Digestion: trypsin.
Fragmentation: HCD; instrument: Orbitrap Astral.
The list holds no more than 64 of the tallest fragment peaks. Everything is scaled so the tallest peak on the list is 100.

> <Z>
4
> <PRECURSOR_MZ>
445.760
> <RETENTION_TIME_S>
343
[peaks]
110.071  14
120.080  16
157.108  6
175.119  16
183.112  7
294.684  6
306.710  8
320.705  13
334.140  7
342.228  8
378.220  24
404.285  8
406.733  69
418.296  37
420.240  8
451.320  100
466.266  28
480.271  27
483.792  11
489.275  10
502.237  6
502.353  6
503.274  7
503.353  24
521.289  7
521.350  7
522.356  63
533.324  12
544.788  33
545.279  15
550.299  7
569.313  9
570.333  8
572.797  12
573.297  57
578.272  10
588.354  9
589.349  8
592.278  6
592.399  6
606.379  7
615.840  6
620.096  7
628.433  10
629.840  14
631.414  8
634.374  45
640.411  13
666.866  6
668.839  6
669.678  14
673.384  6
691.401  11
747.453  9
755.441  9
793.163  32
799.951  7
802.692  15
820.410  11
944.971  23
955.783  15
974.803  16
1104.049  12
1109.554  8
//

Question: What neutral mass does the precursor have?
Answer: 1779.011 Da, i.e. (m/z − 1.00728) × 4.

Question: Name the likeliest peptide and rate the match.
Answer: [TMTpro]-VVHDGFEGLAK[TMTpro] (confidence 0.99)

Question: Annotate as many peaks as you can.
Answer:
* 451.320 = y1
* 522.356 = y2
* 404.285 = b1
* 503.353 = b2
* 640.411 = b3
* 320.705 = b3 2+
* 755.441 = b4
* 378.220 = b4 2+
* 406.733 = b5 2+
* 480.271 = b6 2+
* 544.788 = b7 2+
* 573.297 = b8 2+
* 629.840 = b9 2+
* 334.140 = int GFE
* 110.071 = immonium H
* 120.080 = immonium F

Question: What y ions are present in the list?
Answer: y1 and y2.